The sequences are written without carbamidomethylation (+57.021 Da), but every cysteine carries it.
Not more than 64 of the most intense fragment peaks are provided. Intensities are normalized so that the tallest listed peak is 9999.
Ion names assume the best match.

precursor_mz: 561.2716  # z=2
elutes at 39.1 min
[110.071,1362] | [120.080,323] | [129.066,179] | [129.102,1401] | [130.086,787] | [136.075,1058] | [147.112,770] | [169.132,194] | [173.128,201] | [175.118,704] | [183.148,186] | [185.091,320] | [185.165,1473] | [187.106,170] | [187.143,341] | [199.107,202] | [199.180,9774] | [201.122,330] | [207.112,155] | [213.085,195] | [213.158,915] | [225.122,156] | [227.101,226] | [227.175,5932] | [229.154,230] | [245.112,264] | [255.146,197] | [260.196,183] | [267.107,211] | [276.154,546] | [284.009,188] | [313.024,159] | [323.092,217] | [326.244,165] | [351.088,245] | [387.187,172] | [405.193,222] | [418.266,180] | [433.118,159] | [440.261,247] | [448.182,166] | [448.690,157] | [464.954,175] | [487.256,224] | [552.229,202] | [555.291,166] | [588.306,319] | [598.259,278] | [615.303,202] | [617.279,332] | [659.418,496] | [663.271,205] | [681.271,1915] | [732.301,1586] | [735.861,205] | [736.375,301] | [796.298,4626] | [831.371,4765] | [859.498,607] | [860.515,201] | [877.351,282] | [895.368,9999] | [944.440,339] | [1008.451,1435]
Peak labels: 129.10 y(1)-H2O | 130.09 y(1)-NH3 | 147.11 y(1) | 185.17 internal LV-CO | 199.18 a(2) | 213.16 internal LV | 227.18 b(2) | 276.15 y(2) | 326.24 b(3) | 387.19 y(3)-H2O | 405.19 y(3) | 448.18 y(7)^2 | 552.23 y(4) | 663.27 y(5)-H2O | 681.27 y(5) | 732.30 y(6)-CH4SO | 796.30 y(6) | 831.37 y(7)-CH4SO | 877.35 y(7)-H2O | 895.37 y(7) | 1008.45 y(8)
Peptide matches:
1. LLVDEM[+15.9949]EEK, high, 99%
Elemental formula: C47H80N10O19S | Mass error: -3.2 ppm | Intensity explained: 79% | Cleavages seen: 8 of 8 | From protein: Ubiquitin carboxyl-terminal hydrolase 25 (USP25, Q9UHP3) | Location: 969-977 | Species: Homo sapiens | Order not shown by the fragments: none

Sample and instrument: The material is from Homo sapiens. Frag. method: HCD.